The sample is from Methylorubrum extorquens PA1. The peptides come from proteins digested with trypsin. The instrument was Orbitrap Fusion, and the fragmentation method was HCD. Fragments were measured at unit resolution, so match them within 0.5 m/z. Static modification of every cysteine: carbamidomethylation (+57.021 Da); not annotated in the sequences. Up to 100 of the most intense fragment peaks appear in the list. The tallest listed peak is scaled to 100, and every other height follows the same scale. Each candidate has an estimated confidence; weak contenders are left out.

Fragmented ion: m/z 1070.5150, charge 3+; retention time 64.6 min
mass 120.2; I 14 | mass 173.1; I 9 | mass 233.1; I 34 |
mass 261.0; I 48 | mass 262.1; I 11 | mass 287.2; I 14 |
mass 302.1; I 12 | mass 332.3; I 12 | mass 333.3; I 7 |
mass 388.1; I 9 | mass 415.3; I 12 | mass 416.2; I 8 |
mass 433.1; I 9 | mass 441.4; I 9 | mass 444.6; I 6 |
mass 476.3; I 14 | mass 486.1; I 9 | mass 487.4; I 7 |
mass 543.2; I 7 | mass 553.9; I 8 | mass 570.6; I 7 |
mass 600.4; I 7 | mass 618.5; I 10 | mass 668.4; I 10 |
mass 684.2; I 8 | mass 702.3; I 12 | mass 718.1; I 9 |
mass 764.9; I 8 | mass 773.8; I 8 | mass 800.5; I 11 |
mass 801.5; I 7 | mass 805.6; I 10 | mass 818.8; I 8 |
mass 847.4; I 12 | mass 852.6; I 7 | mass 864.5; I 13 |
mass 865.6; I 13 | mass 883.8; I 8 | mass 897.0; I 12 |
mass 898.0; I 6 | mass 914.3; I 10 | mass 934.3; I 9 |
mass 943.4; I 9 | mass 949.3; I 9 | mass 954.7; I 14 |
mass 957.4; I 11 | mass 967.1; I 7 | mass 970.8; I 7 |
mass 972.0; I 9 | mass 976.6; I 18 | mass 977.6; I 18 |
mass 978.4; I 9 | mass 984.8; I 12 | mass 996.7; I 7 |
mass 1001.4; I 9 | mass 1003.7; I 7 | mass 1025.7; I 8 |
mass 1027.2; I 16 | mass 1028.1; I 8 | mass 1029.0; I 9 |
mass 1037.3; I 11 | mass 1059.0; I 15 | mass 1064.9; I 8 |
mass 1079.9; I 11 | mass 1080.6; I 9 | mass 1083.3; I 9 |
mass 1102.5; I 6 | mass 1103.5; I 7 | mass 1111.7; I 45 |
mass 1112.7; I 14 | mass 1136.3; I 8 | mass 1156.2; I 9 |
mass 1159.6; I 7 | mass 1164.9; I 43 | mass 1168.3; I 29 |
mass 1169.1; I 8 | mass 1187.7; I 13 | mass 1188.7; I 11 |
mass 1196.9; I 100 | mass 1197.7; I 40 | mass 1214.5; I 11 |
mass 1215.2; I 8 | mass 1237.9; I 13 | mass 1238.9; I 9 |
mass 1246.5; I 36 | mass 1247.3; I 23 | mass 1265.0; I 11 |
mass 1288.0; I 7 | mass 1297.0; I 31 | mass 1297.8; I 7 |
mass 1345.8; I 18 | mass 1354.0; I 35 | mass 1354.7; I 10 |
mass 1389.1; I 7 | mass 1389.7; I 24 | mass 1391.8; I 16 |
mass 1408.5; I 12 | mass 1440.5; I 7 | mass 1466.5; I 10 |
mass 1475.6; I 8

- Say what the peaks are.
  120.2	immonium F
233.1	a2
261.0	b2
332.3	b3
415.3	b4-H2O
600.4	b6-H2O
618.5	b6
684.2	y18+++
764.9	y13++
800.5	b8-H2O
818.8	b8
864.5	y7
970.8	b10-H2O
1025.7	y18++
1064.9	parent-H2O+++
1083.3	y19++
1102.5	y20-H2O++
1111.7	y20++
1164.9	b23-H2O++
1168.3	y21++
1196.9	y22++
1246.5	y23++
1297.0	y24++
1354.0	y25++
1391.8	y12
1475.6	y28++

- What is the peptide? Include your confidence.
  LFATANTVGLGDTSGLYHGTQQINQGQM[+15.9949]DR
Chance of being right: 99%

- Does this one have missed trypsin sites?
  There are none.

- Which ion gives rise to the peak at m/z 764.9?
  At m/z 764.9 the ion is y13++, which denotes the last 13 residues (HGTQQINQGQMDR), charge 2+.

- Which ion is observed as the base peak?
  The signal at m/z 1196.9 is annotated y22++: the last 22 residues (GLGDTSGLYHGTQQINQGQMDR), charge 2+.

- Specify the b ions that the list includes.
  b2, b3, b6 and b8.